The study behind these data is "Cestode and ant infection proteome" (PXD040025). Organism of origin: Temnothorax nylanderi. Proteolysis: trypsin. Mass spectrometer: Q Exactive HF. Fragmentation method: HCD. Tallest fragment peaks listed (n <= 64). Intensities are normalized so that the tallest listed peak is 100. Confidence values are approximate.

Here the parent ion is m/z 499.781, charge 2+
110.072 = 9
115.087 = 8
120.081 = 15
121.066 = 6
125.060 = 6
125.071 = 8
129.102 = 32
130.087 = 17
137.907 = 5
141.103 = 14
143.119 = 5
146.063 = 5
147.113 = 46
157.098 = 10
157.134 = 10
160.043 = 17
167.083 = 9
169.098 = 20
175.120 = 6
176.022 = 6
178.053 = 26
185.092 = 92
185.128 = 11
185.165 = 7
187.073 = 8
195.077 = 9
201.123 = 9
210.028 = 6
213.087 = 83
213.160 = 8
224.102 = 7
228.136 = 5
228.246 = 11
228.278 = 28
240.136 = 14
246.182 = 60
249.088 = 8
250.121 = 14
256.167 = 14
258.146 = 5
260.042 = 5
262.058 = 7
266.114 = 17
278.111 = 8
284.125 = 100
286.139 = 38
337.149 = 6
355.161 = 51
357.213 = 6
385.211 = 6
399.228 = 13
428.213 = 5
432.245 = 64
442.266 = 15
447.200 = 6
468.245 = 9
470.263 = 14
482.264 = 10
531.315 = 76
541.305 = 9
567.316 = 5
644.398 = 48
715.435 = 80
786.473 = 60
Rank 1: DPAAIVGEVK (0.99)
Modified residues: none | Chemical formula: C44H75N11O15 | Calculated monoisotopic mass: 997.5444 Da | Bond coverage: 8 of 9 | Neutral mass: 997.547 Da | Cleavage: one end was not made by the enzyme | Order not fixed by the main ion series: G7-E8
Fragment annotation: 147.113 is y1+, 246.182 is y2+, 432.245 is y4+, 531.315 is y5+, 644.398 is y6+, 715.435 is y7+, 786.473 is y8+, 442.266 is y9++, 213.087 is b2+, 284.125 is b3+, 355.161 is b4+, 468.245 is b5+, 567.316 is b6+, 129.102 is y1-H2O+, 130.087 is y1-NH3+, 357.213 is y3-H2O+, 195.077 is b2-H2O+, 266.114 is b3-H2O+, 337.149 is b4-H2O+, 185.092 is a2+, 141.103 is int PA-CO, 157.098 is int VG, 157.134 is int AI-CO, 169.098 is int PA, 185.128 is int AI, 185.165 is int IV-CO, 187.073 is int GE, 213.160 is int IV, 240.136 is int PAA, 256.167 is int AAI, 286.139 is int VGE, 385.211 is int VGEV